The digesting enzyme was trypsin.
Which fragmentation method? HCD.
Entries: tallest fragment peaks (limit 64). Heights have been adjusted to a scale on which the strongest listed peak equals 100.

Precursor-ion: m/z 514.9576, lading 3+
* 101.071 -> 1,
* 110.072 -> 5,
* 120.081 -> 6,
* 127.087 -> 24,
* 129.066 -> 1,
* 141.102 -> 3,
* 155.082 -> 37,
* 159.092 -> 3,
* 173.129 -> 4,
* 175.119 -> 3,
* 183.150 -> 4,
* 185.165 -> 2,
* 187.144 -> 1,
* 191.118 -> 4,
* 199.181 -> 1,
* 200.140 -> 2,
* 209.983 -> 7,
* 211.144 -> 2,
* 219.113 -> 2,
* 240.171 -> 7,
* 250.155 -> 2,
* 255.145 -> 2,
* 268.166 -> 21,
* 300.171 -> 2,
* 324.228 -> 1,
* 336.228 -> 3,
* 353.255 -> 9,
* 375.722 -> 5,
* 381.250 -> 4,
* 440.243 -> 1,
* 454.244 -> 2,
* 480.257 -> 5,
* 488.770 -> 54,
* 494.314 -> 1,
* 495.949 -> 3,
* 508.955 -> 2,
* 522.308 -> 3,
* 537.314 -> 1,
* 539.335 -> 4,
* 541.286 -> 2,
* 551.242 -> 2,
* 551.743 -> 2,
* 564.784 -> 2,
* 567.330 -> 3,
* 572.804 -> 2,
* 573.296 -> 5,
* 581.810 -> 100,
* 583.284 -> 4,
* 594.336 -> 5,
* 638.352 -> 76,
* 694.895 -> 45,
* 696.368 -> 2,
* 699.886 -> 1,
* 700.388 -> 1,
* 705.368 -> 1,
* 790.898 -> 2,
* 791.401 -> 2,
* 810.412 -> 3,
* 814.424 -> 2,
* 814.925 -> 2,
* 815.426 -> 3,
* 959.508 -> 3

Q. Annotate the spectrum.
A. 175.119 -> y1 +R; 537.314 -> y5; 594.336 -> y6 +G; 375.722 -> y7^2 +R; 440.243 -> y8^2 +E; 488.770 -> y9^2 +P; 581.810 -> y10^2 +W; 638.352 -> y11^2 +L; 694.895 -> y12^2 +L; 495.949 -> y13^3 +P; 155.082 -> b2 +GP; 268.166 -> b3 +L; 381.250 -> b4 +L; 567.330 -> b5 +W; 255.145 -> y2-NH3; 959.508 -> y9-NH3; 480.257 -> y9-NH3^2; 572.804 -> y10-H2O^2; 573.296 -> y10-NH3^2; 250.155 -> b3-H2O; 127.087 -> a2; 240.171 -> a3; 353.255 -> a4; 539.335 -> a5; 508.955 -> parent-H2O^3; 183.150 -> internal PL-CO; 211.144 -> internal PL; 300.171 -> internal LW; 324.228 -> internal PLL; 159.092 -> imm(W)

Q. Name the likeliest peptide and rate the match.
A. GPLLWPERGPPAPR
Match probability: 99%